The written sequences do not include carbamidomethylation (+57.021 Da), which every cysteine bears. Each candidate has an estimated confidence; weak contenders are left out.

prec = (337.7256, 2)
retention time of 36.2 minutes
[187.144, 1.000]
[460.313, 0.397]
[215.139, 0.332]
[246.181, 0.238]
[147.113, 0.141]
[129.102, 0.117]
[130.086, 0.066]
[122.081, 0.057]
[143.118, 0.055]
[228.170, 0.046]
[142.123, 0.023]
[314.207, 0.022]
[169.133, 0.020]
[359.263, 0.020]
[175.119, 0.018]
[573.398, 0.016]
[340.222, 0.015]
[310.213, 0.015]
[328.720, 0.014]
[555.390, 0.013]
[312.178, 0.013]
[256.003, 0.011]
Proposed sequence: TITLVK (good, 95%)
Monoisotopic mass: 673.4374 Da
Matched intensity: 91%
Fragment ions:
147.113	y1 +K
246.181	y2 +V
359.263	y3 +L
460.313	y4 +T
573.398	y5 +I
215.139	b2 +TI
129.102	y1-H2O
130.086	y1-NH3
228.170	y2-H2O
555.390	y5-H2O
187.144	a2
328.720	precursor-H2O++
314.207	internal TLV

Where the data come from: Sample species: Homo sapiens. The peptides come from proteins digested with trypsin. Acquired with HCD fragmentation.